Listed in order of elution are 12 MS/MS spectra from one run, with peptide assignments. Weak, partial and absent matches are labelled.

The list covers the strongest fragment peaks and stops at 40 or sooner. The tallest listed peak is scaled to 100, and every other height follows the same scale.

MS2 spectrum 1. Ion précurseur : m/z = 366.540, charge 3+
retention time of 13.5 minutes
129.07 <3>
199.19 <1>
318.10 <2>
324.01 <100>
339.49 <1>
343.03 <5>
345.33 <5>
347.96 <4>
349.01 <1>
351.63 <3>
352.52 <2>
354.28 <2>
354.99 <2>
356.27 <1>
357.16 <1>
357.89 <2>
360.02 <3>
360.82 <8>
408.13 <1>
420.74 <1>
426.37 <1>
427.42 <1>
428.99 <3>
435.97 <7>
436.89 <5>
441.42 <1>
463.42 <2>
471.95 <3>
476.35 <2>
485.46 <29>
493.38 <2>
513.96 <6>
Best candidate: QKHGAITNTK
Confidence in the match: 65%
Fragment matches: 324.01 -> y9+++ or y6++, 485.46 -> y9++

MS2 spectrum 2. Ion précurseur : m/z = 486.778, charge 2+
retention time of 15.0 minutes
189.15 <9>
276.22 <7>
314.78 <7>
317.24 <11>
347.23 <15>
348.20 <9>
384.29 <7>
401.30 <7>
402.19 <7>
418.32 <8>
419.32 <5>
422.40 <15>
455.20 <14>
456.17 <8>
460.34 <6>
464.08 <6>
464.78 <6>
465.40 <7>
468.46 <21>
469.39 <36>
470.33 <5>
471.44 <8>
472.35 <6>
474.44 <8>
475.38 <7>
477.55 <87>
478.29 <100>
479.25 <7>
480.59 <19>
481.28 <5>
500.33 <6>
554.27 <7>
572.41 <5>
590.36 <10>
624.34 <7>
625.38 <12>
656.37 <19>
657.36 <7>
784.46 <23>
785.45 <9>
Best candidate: unidentified

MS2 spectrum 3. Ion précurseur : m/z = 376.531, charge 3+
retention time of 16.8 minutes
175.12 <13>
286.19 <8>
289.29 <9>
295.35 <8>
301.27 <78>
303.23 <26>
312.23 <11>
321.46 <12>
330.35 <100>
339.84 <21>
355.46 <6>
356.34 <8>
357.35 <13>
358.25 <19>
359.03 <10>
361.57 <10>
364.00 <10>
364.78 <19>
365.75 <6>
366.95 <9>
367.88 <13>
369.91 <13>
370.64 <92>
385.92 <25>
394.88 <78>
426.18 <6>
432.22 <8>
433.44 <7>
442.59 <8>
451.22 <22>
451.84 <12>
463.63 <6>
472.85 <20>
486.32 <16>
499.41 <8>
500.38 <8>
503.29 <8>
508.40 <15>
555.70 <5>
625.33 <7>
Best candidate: (pyro)-QDLERAEKR
Confidence in the match: 99%
Modified residues: cyclisation to pyroglutamate on the N-terminus
Elemental formula: C46H78N16O17
Bond coverage: 7 of 8
Fragment matches: 175.12 -> y1, 286.19 -> y2-NH3, 301.27 -> y7+++, 303.23 -> y2, 312.23 -> a3, 330.35 -> y5++, 370.64 -> prec-H2O+++, 394.88 -> y6++, 432.22 -> y3, 451.22 -> y7++ or b4-H2O, 503.29 -> y4, 625.33 -> b5

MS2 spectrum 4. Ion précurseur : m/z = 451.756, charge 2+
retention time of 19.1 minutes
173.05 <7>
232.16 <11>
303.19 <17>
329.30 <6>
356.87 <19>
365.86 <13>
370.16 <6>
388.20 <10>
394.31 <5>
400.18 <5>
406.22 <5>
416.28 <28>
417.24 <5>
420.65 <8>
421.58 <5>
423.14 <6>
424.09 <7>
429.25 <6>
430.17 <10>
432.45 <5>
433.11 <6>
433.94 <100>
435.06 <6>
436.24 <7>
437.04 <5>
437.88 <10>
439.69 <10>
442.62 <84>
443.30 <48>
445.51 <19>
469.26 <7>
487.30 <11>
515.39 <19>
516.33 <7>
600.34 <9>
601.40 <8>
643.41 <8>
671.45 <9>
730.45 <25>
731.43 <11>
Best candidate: no reliable match

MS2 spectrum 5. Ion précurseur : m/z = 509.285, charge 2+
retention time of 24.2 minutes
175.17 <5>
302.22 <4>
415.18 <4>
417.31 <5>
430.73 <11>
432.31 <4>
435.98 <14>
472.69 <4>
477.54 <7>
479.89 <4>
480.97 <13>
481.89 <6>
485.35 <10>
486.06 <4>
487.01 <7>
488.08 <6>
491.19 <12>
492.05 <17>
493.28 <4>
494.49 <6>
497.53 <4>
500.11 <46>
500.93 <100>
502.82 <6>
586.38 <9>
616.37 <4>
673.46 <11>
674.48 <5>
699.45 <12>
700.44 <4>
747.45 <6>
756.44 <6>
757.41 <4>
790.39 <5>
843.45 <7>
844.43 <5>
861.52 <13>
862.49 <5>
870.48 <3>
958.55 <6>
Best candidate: RNMALLGSR
Confidence in the match: 99%
Modified residues: none
Elemental formula: C41H76N16O12S
Bond coverage: 7 of 8
Fragment matches: 175.17 -> y1, 302.22 -> y3-NH3, 415.18 -> y4-NH3, 432.31 -> y4, 500.11 -> prec-H2O++, 586.38 -> b5, 616.37 -> y6, 699.45 -> b6, 700.44 -> b6 isotope, 747.45 -> y7, 756.44 -> b7, 757.41 -> b7 isotope, 861.52 -> y8, 862.49 -> y8 isotope

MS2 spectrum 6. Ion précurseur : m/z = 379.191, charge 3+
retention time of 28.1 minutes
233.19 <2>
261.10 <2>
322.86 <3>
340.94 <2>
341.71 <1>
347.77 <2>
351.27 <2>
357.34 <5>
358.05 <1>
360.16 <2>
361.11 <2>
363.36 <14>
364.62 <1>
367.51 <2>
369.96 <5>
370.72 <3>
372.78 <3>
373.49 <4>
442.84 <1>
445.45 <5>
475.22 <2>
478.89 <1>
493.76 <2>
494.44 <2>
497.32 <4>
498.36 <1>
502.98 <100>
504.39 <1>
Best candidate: MNDMLDRIK
Confidence in the match: 50%
Fragment matches: 322.86 -> y5++, 361.11 -> b3, 502.98 -> y8++

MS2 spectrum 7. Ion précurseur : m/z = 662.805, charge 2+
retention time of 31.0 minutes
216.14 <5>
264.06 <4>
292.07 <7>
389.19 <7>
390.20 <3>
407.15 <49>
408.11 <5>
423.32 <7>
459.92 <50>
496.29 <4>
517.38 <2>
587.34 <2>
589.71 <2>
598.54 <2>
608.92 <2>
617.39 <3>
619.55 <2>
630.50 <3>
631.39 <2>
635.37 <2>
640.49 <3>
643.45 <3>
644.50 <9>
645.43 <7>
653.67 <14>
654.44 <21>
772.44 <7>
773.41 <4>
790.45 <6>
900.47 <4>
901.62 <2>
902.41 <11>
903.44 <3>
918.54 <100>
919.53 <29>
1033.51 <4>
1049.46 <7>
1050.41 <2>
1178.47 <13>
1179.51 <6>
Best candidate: C(cam)MDPRLEFEK
Confidence in the match: 99%
Modified residues: carbamidomethylation on C1
Elemental formula: C56H89N15O18S2
Bond coverage: 6 of 9
Fragment matches: 264.06 -> a2, 292.07 -> b2, 389.19 -> b3-H2O, 407.15 -> b3, 408.11 -> b3 isotope, 423.32 -> y3, 459.92 -> y7++, 653.67 -> prec-H2O++, 773.41 -> b6, 900.47 -> y7-H2O, 901.62 -> y7-H2O isotope, 902.41 -> b7, 903.44 -> b7 isotope, 918.54 -> y7, 919.53 -> y7 isotope, 1033.51 -> y8, 1049.46 -> b8, 1050.41 -> b8 isotope, 1178.47 -> b9, 1179.51 -> b9 isotope

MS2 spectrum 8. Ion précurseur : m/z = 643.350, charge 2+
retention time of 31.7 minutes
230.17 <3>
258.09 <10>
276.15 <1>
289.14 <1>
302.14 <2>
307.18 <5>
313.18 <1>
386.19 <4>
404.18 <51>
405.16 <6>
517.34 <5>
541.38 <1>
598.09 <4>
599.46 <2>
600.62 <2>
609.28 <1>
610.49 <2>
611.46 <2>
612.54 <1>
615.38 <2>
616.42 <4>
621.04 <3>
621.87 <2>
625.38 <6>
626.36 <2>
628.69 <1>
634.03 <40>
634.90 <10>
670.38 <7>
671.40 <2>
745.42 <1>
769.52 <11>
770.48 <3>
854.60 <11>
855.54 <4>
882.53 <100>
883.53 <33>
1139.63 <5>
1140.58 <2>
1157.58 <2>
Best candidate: (ac)-RTQIEVIPC(cam)K
Confidence in the match: 99%
Modified residues: acetylation on the N-terminus and carbamidomethylation on C9
Elemental formula: C55H96N16O17S
Bond coverage: 6 of 9
Fragment matches: 307.18 -> y2, 386.19 -> y3-H2O, 404.18 -> y3, 405.16 -> y3 isotope, 517.34 -> y4, 541.38 -> b4, 616.42 -> y5, 634.03 -> prec-H2O++, 670.38 -> b5, 671.40 -> b5 isotope, 769.52 -> b6, 770.48 -> b6 isotope, 854.60 -> a7, 882.53 -> b7, 883.53 -> b7 isotope, 1139.63 -> b9, 1140.58 -> b9 isotope

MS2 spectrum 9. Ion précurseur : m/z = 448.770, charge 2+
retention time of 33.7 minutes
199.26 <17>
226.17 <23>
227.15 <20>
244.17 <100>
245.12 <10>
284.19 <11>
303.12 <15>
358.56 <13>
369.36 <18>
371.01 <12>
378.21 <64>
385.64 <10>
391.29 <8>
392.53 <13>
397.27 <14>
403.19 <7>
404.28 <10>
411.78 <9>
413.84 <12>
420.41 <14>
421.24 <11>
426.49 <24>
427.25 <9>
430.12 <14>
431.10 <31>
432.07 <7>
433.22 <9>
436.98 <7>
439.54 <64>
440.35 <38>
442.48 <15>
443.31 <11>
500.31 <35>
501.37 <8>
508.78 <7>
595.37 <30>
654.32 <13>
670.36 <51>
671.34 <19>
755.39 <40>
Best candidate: no reliable match

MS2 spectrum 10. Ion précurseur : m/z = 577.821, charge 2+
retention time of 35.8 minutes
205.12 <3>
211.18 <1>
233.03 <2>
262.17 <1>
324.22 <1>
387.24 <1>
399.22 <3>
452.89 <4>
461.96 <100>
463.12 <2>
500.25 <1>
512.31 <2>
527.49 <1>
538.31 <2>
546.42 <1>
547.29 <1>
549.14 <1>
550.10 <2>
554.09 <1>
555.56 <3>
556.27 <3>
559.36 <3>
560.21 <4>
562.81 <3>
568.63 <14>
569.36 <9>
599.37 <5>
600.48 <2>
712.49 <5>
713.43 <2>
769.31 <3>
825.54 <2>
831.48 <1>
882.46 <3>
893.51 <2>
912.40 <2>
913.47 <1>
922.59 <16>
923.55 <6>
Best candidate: TMPLLSLHSR
Confidence in the match: 99%
Modified residues: none
Elemental formula: C50H87N15O14S
Bond coverage: 6 of 9
Fragment matches: 205.12 -> a2, 233.03 -> b2, 262.17 -> y2, 399.22 -> y3, 452.89 -> y8-H2O++, 461.96 -> y8++, 512.31 -> y4, 556.27 -> b5, 568.63 -> prec-H2O++, 599.37 -> y5, 600.48 -> y5 isotope, 712.49 -> y6, 713.43 -> y6 isotope, 893.51 -> b8, 922.59 -> y8, 923.55 -> y8 isotope

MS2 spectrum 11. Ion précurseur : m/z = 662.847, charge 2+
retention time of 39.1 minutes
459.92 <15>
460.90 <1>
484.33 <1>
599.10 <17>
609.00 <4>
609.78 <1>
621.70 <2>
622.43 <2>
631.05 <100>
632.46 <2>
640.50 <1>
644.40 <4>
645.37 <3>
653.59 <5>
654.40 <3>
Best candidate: SRSLLM(ox)WM(ox)LR
Confidence in the match: 60%
Fragment matches: -

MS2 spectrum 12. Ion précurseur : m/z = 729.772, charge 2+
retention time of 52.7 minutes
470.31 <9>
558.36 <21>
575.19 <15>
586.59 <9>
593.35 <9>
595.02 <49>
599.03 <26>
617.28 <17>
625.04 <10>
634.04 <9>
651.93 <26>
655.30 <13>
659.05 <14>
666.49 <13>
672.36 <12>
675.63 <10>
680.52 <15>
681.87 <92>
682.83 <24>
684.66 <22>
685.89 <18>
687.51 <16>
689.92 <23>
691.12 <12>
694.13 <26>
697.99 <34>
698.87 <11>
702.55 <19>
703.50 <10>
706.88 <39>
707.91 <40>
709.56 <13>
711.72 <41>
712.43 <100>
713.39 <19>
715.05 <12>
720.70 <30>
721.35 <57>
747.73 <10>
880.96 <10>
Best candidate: no peptide assigned

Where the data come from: The sample: run type: standard; material: synthetic tryptic peptide pool. Instrument = Orbitrap Fusion ETD; fragmentation = CID. Fragment tolerance: 0.5 m/z. The sample consists of synthetic peptides.